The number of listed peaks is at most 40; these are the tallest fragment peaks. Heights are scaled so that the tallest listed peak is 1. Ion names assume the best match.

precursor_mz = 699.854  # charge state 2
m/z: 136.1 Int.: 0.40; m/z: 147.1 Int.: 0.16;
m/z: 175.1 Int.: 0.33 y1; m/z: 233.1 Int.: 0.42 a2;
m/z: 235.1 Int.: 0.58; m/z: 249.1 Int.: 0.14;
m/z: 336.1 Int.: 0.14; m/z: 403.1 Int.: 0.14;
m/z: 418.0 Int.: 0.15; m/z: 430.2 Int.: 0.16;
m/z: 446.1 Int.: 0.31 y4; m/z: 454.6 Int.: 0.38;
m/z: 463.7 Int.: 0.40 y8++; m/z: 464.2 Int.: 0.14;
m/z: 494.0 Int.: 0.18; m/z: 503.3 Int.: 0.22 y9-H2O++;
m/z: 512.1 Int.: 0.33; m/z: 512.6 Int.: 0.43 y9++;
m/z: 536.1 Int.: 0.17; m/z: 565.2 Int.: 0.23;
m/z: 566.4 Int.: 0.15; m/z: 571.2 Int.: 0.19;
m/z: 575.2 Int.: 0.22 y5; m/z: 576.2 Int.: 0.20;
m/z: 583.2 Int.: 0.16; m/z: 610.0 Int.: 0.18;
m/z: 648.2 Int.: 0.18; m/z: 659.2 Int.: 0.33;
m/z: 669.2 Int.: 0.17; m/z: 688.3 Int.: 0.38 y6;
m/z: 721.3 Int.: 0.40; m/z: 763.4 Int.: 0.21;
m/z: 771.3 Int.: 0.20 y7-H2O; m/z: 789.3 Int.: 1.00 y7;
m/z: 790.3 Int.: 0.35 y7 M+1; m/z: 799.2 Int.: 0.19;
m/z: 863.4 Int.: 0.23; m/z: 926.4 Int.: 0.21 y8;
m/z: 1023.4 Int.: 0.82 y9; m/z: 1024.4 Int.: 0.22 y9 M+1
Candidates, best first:
  FIDPHTIEVGDR	99%
Molecular formula: C62H95N17O20 | Calculated mass: 1397.6939 Da | Intensity explained: 48% | Bond coverage: 7 of 11 | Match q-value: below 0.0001 | Protein match: Glutathione reductase (Tery_4747, Q10VM1) | Residues: 116-127

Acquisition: The analysed material came from Trichodesmium erythraeum IMS101. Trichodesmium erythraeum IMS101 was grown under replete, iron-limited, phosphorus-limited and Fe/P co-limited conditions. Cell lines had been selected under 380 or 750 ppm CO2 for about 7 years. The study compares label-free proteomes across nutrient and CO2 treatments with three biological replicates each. Sample conditions: strain: IMS101. The digesting enzyme was trypsin. Instrument of acquisition: Orbitrap Fusion. Fragment tolerance: 0.5 m/z.